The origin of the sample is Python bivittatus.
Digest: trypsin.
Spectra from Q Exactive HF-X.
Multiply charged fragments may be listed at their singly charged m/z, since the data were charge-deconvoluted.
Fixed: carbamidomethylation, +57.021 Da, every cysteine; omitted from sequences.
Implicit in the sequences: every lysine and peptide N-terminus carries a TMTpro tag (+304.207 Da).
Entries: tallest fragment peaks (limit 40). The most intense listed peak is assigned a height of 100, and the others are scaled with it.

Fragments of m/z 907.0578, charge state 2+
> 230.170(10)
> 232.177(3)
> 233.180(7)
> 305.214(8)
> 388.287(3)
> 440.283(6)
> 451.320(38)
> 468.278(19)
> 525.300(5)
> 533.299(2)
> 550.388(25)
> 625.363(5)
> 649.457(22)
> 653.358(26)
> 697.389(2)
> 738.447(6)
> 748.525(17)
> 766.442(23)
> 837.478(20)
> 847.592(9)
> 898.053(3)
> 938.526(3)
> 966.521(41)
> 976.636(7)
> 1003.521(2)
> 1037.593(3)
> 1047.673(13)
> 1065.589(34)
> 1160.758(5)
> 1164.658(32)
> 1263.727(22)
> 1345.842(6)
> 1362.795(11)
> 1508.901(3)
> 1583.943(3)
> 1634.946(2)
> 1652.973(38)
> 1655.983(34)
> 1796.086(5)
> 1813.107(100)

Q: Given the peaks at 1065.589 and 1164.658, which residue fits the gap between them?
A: Gap of 99.069 observed, consistent with residue mass 99.068 for valine (V).

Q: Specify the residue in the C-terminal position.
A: Lysine [K].

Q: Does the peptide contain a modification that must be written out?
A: No reportable modification.

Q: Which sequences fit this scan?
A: YGQIAEVVVVK
Assignment confidence: confident, 99%

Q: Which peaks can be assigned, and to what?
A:
tag ion	305.214
a1	440.283
y1	451.320
b1	468.278
b2	525.300
y2	550.388
a3	625.363
y3	649.457
b3	653.358
a4	738.447
y4	748.525
b4	766.442
b5	837.478
y5	847.592
prec-H2O++	898.053
a6	938.526
b6	966.521
y6	976.636
a7	1037.593
y7	1047.673
b7	1065.589
y8	1160.758
b8	1164.658
b9	1263.727
y10	1345.842
b10	1362.795
prec	1813.107

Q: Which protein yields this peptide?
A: Cold-inducible RNA-binding protein isoform X1 (CIRBP, A0A9F2WKY0), residues 29 to 39.

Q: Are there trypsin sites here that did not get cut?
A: Missed cleavages: none.